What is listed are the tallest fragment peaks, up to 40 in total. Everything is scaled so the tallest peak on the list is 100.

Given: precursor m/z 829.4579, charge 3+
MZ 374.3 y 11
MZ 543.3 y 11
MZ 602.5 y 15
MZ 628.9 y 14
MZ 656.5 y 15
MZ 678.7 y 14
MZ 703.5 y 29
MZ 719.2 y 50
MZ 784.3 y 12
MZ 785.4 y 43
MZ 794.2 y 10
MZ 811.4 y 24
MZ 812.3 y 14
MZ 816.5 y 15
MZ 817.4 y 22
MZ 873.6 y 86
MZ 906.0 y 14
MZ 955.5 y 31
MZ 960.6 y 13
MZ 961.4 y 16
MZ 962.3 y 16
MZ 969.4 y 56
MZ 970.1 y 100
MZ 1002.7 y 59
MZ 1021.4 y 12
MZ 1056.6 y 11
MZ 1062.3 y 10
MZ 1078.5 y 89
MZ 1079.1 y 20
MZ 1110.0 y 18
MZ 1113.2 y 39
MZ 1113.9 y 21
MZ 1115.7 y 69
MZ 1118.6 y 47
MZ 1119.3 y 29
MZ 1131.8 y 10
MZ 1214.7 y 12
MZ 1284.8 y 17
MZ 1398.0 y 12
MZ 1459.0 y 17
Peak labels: 1131.8 is y9+ | 1062.3 is y18++ | 1118.6 is y19++ | 628.9 is b11++ | 678.7 is b12++ | 794.2 is b14-H2O++ | 817.4 is a7+
Peptide candidates:
  HILDNHDALLNVIK(+8)EELNEIK(+8), 0.55

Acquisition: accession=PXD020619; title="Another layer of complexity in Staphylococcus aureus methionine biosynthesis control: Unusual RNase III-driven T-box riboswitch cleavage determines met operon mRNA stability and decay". The sample is from Staphylococcus aureus subsp. aureus str. Newman. Sample conditions: strain: Newman; material: cells; medium: chemically defined medium without methionine; treatment: methionine addition after methionine deprivation; dose: 10 mM methionine. Digestion protease: trypsin. The fragment scans are low resolution (about ±0.5 m/z).